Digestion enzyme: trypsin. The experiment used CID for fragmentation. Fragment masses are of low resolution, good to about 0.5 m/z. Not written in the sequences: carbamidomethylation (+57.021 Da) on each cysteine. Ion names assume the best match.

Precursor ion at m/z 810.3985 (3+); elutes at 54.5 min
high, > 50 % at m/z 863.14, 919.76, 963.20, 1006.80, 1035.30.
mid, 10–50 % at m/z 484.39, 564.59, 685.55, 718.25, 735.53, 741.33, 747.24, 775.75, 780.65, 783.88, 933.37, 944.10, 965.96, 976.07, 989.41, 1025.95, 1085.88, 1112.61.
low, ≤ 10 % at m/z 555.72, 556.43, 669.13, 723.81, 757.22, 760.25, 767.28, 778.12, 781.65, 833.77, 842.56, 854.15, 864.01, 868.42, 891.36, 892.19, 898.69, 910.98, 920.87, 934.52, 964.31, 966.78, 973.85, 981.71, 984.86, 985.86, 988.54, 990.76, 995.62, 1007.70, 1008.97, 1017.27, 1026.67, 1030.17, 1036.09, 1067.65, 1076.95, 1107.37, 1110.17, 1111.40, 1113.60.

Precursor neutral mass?
First m/z − 1.00728, then × 3: 2428.174 Da.

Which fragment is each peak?
y(4)+	484.39
y(6)+	741.33
y(7)+	842.56
y(9)++	564.59
y(11)++	685.55
y(14)++	863.14
y(15)++	919.76
y(16)++	963.20
y(17)++	1006.80
y(18)++	1035.30
y(19)++	1085.88
b(19)++	1030.17

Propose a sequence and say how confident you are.
#1 DGSTGSSLEPELEERTQELPVR | very strong

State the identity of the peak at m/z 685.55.
m/z 685.55 is assigned as y(11)++, that is, the last 11 residues (LEERTQELPVR), charge 2+.

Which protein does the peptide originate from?
Rho GTPase-activating protein 39 (Arhgap39, P59281, Mus musculus), residues 130 to 151.

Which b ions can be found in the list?
b19.